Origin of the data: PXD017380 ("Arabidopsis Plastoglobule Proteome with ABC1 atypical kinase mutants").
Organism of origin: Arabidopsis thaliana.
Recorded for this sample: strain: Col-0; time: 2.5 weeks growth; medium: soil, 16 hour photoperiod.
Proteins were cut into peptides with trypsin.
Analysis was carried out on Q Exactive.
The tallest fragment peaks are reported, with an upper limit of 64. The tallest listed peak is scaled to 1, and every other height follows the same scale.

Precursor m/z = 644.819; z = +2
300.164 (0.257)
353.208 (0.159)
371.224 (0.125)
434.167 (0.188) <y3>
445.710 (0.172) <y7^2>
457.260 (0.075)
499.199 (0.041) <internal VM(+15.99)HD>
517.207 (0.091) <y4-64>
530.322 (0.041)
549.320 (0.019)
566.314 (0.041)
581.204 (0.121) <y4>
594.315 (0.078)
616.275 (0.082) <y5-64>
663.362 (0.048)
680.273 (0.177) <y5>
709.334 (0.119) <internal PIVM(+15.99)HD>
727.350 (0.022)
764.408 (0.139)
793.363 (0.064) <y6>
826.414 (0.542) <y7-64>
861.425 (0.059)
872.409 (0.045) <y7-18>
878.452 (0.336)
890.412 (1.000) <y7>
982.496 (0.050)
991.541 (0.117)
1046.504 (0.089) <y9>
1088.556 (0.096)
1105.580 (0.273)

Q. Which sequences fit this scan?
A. ELGVPIVM(+15.99)HDY
Chance of being right: 95%

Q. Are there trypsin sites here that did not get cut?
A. Missed cleavages: none.

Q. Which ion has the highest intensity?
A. The ion y7 accounts for m/z 890.412: the last 7 residues (PIVMHDY), charge 1+.

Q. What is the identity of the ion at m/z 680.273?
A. m/z 680.273 is due to y5, that is, the last 5 residues (VMHDY), charge 1+.

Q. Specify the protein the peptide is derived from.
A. Ribulose bisphosphate carboxylase large chain (rbcL, O03042), residues 259 to 269 (other genes whose proteins hold it: 3).